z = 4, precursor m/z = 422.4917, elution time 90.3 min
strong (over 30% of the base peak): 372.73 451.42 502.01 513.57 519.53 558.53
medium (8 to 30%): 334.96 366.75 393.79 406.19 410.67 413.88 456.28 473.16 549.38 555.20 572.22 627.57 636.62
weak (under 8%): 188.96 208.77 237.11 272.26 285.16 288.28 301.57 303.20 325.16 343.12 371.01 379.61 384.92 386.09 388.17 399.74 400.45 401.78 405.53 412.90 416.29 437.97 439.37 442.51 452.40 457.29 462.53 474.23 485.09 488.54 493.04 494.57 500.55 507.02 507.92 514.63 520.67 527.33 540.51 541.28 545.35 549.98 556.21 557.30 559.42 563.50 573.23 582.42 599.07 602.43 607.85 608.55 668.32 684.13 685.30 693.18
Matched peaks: 451.42 (y8^2+) | 502.01 (y9^2+) | 334.96 (y9^3+) | 558.53 (y10^2+) | 372.73 (y10^3+) | 607.85 (y11^2+) | 519.53 (y15^3+) | 473.16 (b5) | 572.22 (b6) | 393.79 (b8^2+) | 549.38 (y10-H2O^2+) | 555.20 (b6-NH3) | 668.32 (b7-NH3) | 456.28 (b5-NH3 or y13-H2O^3+) | 627.57 (b13-H2O^2+ or y12-H2O^2+) | 636.62 (y12^2+ or b13^2+) | 474.23 (b5 isotope) | 556.21 (b6-NH3 isotope) | 573.23 (b6 isotope)
Candidate sequences:
- MGNIGVLTGNKGEIRK (90%)
Modified residues: none
Share of listed intensity explained: 67%
Backbone bonds with an ion: 5 of 15
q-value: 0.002

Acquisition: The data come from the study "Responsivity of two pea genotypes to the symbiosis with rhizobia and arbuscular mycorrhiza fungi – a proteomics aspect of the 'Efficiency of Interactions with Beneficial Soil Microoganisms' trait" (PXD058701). Organism of origin: Lathyrus oleraceus. Roots ground frozen, phenol extraction with methanol/ammonium acetate precipitation, TCEP/iodoacetamide, trypsin digestion, C18 stage-tip cleanup; label-free nanoLC (PepMap C18) DDA on LTQ-Orbitrap XL. The peptides result from digestion with trypsin. How were the ions fragmented? By CID. Fragments were measured at unit resolution, so match them within 0.5 m/z.